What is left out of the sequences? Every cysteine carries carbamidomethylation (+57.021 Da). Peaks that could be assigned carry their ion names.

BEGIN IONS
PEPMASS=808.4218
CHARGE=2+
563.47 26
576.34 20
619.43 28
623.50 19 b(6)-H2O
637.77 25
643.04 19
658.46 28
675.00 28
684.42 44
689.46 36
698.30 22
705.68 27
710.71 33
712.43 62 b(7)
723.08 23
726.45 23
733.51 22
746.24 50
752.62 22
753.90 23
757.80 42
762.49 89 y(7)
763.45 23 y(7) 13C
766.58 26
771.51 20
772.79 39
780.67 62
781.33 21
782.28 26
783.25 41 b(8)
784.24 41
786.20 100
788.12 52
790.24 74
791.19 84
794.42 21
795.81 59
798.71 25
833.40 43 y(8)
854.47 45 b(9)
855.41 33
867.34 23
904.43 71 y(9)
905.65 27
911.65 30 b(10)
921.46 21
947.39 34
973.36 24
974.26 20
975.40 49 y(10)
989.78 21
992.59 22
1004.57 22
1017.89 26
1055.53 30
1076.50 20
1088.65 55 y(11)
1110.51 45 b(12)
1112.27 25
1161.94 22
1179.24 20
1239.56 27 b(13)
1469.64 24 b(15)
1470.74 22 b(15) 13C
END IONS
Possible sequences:
#1 EADIVIAAAGQAEMVK - 98%
Precursor mass error: +0.2 ppm; Intensity explained: 29%; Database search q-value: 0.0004; Organism: Ceratopteris richardii; Observed mass: 1614.829 Da

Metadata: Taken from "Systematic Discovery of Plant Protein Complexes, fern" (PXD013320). In terms of species, the sample is from Ceratopteris richardii. Native protein complexes of fern (Ceratopteris richardii) frond extract were separated by size exclusion chromatography to profile co-fractionating proteins. Runs are consecutive fractions of a single separation, with no treatment comparison. Experimental condition: run type: fraction series; material: frond extract; extract: native extract, size exclusion chromatography. Protease for the digest: trypsin. Measured on Orbitrap Fusion. Fragment m/z values are accurate only to about 0.5.